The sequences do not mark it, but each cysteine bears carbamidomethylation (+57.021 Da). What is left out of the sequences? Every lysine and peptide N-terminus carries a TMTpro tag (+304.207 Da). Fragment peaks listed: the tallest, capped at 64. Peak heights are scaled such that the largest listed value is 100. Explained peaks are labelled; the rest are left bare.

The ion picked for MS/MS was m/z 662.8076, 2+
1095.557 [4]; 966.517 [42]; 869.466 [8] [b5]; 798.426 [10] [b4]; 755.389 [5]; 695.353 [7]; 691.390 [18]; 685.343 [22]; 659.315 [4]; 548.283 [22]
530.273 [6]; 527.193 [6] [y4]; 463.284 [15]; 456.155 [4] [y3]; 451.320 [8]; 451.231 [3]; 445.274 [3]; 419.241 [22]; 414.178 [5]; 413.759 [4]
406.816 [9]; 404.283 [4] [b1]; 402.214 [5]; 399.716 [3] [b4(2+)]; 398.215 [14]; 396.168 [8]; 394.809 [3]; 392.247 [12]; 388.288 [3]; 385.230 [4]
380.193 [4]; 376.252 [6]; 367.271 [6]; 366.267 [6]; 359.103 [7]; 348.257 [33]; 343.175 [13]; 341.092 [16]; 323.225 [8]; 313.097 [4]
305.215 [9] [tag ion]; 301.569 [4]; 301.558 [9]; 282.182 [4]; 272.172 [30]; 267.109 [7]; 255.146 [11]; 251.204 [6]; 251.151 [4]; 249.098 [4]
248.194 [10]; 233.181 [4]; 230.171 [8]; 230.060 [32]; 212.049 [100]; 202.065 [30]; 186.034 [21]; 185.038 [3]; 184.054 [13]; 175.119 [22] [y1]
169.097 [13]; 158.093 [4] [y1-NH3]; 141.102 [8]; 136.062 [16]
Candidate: VT(ph)RGAS(ph)NR
Estimated confidence: 0.90
Modified residues: phosphorylation on T2 and phosphorylation on S6
Mass error: -1.2 ppm
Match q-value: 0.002
Protein match: Bystin (Bysl, O54825)
Position in protein: 6-13
Organism: Mus musculus
Neutral mass: 1323.601 Da
Residues the ladder does not order: T2-G4, S6-N7

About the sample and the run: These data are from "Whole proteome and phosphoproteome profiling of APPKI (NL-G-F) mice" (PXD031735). Sample source (organism): Mus musculus. Recorded for this sample: material: brain. The proteins underwent trypsin digestion. Spectra were acquired by HCD fragmentation; the instrument was Q Exactive HF.